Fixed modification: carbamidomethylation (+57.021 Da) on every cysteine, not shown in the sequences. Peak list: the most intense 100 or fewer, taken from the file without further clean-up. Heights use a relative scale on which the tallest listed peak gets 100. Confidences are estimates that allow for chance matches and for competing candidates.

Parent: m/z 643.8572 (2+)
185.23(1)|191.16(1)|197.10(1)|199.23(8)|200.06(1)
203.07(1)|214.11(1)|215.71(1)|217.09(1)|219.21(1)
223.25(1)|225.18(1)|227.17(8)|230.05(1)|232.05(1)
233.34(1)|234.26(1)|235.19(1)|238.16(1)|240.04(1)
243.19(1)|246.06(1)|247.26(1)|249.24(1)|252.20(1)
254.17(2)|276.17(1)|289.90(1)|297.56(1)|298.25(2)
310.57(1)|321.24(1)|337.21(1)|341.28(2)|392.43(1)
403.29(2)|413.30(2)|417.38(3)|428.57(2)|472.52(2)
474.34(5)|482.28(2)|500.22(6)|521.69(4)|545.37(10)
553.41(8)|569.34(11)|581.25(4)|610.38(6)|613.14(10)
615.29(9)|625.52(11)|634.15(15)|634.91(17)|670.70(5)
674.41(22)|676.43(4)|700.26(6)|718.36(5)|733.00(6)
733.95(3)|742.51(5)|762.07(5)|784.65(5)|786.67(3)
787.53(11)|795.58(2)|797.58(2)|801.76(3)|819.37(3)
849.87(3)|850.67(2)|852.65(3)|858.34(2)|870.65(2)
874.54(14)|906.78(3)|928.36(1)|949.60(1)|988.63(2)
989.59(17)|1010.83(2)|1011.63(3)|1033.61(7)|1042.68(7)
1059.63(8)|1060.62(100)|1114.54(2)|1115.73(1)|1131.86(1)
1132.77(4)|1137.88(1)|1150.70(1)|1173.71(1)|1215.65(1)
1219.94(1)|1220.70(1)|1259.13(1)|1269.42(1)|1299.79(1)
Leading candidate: LIADSIEAGYVK[Label:13C(6)15N(2)]
Confidence: 0.50
Lower-ranked matches: IIADSIEAGYVK[Label:13C(6)15N(2)] (prob. 0.50)
Mass alone cannot separate the I and L versions.
Observed mass: 1285.700 Da
Fragment matches for the leading candidate: a2 (199.23) | b2 (227.17) | y2 (254.17) | b3 (298.25) | b4 (413.30) | y3 (417.38) | y4 (474.34) | b5 (500.22) | y5 (545.37) | precursor-H2O++ (634.91) | y6 (674.41) | b7 (742.51) | y7 (787.53) | b8-H2O (795.58) | b9-H2O (852.65) | b9 (870.65) | y8 (874.54) | y9 (989.59) | b10 (1033.61) | y10-H2O (1042.68) | y10 (1060.62) | b11 (1132.77)

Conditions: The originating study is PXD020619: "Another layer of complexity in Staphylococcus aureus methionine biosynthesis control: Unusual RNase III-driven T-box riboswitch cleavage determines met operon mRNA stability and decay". Source organism: Staphylococcus aureus subsp. aureus str. Newman. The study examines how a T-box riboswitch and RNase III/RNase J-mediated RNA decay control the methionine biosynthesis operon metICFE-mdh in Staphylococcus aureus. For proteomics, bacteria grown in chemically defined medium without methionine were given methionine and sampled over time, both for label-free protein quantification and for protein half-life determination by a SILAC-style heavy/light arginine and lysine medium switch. Sample conditions: strain: Newman; material: cells; medium: chemically defined medium without methionine; treatment: methionine addition after methionine deprivation; dose: 10 mM methionine. Proteins were subjected to digestion with trypsin. Low-resolution MS/MS; allow 0.5 m/z on fragment masses.